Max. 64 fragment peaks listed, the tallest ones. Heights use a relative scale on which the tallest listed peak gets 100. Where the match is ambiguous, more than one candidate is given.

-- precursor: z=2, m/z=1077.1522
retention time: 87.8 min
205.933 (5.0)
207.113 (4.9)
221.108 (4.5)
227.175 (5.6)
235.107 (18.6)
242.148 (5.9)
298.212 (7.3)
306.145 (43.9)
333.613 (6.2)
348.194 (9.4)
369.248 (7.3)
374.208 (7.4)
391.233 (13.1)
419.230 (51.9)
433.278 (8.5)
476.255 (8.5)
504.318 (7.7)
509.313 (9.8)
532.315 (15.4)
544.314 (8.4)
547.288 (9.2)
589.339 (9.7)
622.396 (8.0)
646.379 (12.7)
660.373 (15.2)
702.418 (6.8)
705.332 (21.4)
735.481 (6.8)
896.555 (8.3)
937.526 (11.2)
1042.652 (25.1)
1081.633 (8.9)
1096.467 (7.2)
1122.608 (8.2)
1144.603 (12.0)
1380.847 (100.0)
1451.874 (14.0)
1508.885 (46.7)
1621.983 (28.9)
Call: AYALILGAPAGIGILISDIALK
Conf.: 90%
Also possible: n/a
PTMs: none | Share of listed intensity explained: 61% | Protein: BMC domain protein (HMP0721_2479, E6MKE3) | Location: 176-197 | Neutral mass: 2152.290 Da
Peak annotations:
a2	207.113
internal-LI	227.175
b2	235.107
internal-LGA	242.148
internal-ALI	298.212
b3	306.145
internal-YAL	348.194
a4	391.233
b4	419.230
a5	504.318
b5	532.315
y6	646.379
b7	702.418
y10	1042.652
y14	1380.847
y15	1451.874
y17	1621.983

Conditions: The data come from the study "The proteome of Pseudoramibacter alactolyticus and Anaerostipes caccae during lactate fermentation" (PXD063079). Species listed for the study: Anaerostipes caccae and Pseudoramibacter alactolyticus. Recorded for this sample: material: cells; time: mid-exponential phase. The peptides result from digestion with trypsin. Which instrument and fragmentation? Q Exactive and HCD.